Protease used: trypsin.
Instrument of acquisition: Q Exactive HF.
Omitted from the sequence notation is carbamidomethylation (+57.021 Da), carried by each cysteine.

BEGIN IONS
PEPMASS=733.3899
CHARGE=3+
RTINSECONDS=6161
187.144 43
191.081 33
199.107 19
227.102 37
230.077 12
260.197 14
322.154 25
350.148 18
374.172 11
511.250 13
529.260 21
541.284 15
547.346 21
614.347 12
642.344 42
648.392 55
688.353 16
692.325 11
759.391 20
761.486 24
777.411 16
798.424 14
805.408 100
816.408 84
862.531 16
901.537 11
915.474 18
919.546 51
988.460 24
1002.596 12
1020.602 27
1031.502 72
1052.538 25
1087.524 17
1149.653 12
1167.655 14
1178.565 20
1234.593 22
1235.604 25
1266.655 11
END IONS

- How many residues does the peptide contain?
  20 residues long.

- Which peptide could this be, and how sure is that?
  KGDIDIYPEFTGTITSSLLK - 99%

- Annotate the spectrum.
  y2 = 260.197 | y3^2+ = 187.144 | y5 = 547.346 | y6 = 648.392 | y7 = 761.486 | y8 = 862.531 | y9 = 919.546 | y10 = 1020.602 | y11 = 1167.655 | b5 = 529.260 | b6 = 642.344 | b7 = 805.408 | b9 = 1031.502 | b10 = 1178.565 | y9-H2O = 901.537 | y10-H2O = 1002.596 | y11-H2O = 1149.653 | b4-NH3^2+ = 199.107 | b5-H2O = 511.250 | a6 = 614.347 | a7 = 777.411 | internal PE = 227.102 | internal PEF = 374.172
Another precursor seems to contribute: YWASLGDGIFVNDAFGTAHR/3 at m/z 733.02, with b2 = 350.148 | y5 = 541.284 | y6 = 688.353 | y7 = 759.391 | y9 = 988.460 | y10 = 1087.524 | y11 = 1234.593